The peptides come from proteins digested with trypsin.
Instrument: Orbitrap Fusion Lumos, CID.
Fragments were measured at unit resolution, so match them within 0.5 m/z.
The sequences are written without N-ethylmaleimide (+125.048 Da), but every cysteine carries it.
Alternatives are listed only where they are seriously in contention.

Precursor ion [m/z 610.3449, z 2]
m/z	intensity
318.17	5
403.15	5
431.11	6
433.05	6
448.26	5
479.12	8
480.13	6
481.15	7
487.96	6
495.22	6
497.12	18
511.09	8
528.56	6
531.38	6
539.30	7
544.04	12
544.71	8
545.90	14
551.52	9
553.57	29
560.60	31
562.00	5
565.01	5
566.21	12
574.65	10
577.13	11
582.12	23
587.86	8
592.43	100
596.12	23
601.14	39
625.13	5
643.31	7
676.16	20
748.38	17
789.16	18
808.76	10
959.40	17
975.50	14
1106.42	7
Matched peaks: 601.14 parent-H2O++, 553.57 y9++, 676.16 y5+, 789.16 y6+, 959.40 y8+, 577.13 y4+, 544.71 y9-H2O++, 1106.42 y9+, 643.31 b6+, 431.11 b4+, 625.13 b6-H2O+, 318.17 b3+, 448.26 y3+, 403.15 a4+
What it could be:
1. LFGLLVESWR	99%
Calculated mass: 1218.6761 Da
Precursor error: -0.7 ppm
Matched intensity: 33%
Cleavages seen: 7 of 9
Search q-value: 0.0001
Stretches of unproven order: S8-R10